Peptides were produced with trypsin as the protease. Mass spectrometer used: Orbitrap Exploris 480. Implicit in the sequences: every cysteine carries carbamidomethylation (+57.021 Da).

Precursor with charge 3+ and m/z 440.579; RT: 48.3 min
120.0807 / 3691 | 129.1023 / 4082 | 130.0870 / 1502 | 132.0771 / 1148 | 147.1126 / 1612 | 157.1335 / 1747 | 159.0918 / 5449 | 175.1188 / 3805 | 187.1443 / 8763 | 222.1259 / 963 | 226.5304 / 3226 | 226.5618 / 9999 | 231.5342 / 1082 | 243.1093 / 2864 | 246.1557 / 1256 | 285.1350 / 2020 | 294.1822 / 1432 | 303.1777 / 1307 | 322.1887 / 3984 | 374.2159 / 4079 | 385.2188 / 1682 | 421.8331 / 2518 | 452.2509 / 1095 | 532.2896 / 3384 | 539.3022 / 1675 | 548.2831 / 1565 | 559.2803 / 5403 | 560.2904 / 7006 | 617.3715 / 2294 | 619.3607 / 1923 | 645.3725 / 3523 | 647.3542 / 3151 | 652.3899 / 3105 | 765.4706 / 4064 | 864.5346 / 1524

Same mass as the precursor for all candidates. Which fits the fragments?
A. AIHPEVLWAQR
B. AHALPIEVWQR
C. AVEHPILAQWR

Answer: A
Matched ions (b and y): 7 for A, 2 for B and 3 for C.

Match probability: 0.99
Annotated peaks: {"a2": 157.1335, "imm. W": 159.0918, "y1": 175.1188, "y2": 303.1777, "b3": 322.1887, "y3": 374.2159, "b5": 548.2831, "y4": 560.2904, "a6": 619.3607, "b6": 647.3542}